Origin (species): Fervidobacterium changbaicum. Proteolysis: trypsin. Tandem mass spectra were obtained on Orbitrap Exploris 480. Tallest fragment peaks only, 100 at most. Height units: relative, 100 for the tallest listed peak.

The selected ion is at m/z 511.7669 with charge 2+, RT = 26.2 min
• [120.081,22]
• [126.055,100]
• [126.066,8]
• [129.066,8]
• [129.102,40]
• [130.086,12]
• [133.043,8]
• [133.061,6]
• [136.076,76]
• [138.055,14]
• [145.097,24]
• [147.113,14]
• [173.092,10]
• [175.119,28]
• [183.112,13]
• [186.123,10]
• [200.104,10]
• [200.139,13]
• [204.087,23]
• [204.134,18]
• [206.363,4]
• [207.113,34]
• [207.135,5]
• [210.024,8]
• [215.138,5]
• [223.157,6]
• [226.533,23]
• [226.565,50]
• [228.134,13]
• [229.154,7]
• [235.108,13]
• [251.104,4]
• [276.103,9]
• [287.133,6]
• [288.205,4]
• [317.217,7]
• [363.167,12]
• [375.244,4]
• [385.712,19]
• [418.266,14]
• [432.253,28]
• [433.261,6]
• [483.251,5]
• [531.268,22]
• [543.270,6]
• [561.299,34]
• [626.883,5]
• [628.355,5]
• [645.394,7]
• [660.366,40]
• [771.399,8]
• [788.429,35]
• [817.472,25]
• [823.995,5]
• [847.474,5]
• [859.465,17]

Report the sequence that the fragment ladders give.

The uncharged mass of the precursor at m/z 511.7669 (2+) is 1021.519 Da.

We read the y series from the C-terminus, starting from water plus a proton (19.018):
y1 175.119: +156.101 = R
y2 288.205: +113.086 = L/I
y4 432.253: +144.048 = a gap (could be G + S, in either order)
y5 561.299: +129.046 = E
y6 660.366: +99.067 = V
y7 788.429: +128.063 = Q
y8 859.465: +71.036 = A
Last y ion to MH+: 163.06 = Y

b-ion series, N-terminus onward, starting at 1.007 (a proton):
b2 235.108: +234.101 = a gap (could be A + Y, or F + S, or H + P, in either order)
b3 363.167: +128.059 = Q

So far the sequence reads YAQVE[gap 144.048]LR, with masses in place of the unread parts. L stands for leucine or isoleucine, which have the same mass.

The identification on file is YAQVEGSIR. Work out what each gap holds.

GS weighs 144.053, for the gap of 144.048.
Calculated mass 1021.519 Da; observed 1021.519 Da.

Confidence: almost certain, 99%
Peak assignments: y1 = 175.119, y2 = 288.205, y4 = 432.253, y5 = 561.299, y6 = 660.366, y7 = 788.429, y8 = 859.465, b2 = 235.108, b3 = 363.167, y7-NH3 = 771.399, y7-H2O++ = 385.712, a2 = 207.113, Imm-Y = 136.076